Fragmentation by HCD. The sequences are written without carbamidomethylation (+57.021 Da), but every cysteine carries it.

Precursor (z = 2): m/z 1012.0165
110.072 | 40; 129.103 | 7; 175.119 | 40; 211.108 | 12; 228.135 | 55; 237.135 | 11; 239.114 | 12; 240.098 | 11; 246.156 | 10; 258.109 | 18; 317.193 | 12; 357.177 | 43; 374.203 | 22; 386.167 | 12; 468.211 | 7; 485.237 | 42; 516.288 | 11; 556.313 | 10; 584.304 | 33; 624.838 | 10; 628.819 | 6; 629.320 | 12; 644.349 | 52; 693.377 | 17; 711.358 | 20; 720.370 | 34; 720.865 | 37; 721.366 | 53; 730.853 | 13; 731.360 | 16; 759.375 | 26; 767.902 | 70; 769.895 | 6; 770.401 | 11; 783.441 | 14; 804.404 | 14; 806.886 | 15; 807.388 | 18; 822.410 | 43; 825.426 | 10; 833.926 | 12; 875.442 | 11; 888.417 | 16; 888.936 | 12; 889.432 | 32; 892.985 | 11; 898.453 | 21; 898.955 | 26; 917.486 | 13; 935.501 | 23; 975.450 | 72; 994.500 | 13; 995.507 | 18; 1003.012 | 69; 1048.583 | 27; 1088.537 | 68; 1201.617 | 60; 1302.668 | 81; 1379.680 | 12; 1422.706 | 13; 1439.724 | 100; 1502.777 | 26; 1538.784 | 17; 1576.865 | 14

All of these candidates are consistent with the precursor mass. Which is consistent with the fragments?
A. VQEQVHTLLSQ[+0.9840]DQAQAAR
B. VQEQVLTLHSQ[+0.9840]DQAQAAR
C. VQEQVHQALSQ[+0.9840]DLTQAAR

Option A: VQEQVHTLLSQ[+0.9840]DQAQAAR.

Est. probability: 99%
Ions assigned: 175.119: y1, 246.156: y2, 317.193: y3, 516.288: y5, 644.349: y6, 759.375: y7, 888.417: y8, 975.450: y9, 1088.537: y10, 1201.617: y11, 1302.668: y12, 1439.724: y13, 720.370: y13²⁺, 1538.784: y14, 769.895: y14²⁺, 833.926: y15²⁺, 898.453: y16²⁺, 228.135: b2, 357.177: b3, 485.237: b4, 584.304: b5, 721.366: b6, 822.410: b7, 935.501: b8, 1048.583: b9, 1379.680: b12, 889.432: b16²⁺, 1422.706: y13-NH3, 711.358: y13-H2O²⁺, 825.426: y15-NH3²⁺, 211.108: b2-NH3, 468.211: b4-NH3, 804.404: b7-H2O, 917.486: b8-H2O, 556.313: a5, 1003.012: precursor-H2O²⁺, 237.135: internal VH, 239.114: internal HT, 240.098: internal QE-H2O, 258.109: internal QE, 386.167: internal QEQ, 110.072: Imm-H, 720.865: y13²⁺ iso1, 770.401: y14²⁺ iso1, 898.955: y16²⁺ iso1